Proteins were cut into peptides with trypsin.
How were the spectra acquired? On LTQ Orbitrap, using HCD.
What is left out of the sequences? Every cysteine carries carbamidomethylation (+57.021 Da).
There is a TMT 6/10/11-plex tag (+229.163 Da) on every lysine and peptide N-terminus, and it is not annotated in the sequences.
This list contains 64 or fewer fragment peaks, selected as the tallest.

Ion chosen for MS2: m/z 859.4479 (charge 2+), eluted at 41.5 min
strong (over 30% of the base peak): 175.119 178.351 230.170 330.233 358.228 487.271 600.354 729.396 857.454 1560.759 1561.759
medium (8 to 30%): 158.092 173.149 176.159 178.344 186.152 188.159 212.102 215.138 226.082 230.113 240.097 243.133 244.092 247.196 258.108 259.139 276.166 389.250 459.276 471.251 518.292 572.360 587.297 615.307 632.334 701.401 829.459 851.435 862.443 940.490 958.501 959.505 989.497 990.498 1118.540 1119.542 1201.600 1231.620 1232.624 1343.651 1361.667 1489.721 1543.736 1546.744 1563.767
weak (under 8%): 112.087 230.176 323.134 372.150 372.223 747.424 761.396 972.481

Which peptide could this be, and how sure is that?
  QELEQTQNELTR (0.99)

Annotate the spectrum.
imm. R-NH3	112.087
y1-NH3	158.092
y1	175.119
int QT-H2O	212.102
int LT	215.138
int NE-H2O	226.082
int QT	230.113
cleaved tag	230.170
int EQ-H2O	240.097
int EL	243.133
int NE	244.092
int EQ	258.108
y2-NH3	259.139
y2	276.166
a1	330.233
b1	358.228
int QNE	372.150
y3-NH3	372.223
y3	389.250
a2	459.276
b2	487.271
y4	518.292
a3	572.360
b3	600.354
y5-NH3	615.307
y5	632.334
a4	701.401
b4	729.396
a5	829.459
b5	857.454
b6-H2O	940.490
b6	958.501
y8-NH3	972.481
y8	989.497
y9	1118.540
y10	1231.620
y11-NH3	1343.651

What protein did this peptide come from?
Kinesin-like protein KIF3B (KIF3B, O15066, Homo sapiens), residues 567 to 578 (other genes whose proteins hold it: 1).

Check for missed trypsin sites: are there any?
No site was missed.

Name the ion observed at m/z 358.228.
At m/z 358.228: b1, corresponding to the first residue (Q), charge 1+.

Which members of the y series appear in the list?
y1, y2, y3, y4, y5, y8, y9 and y10.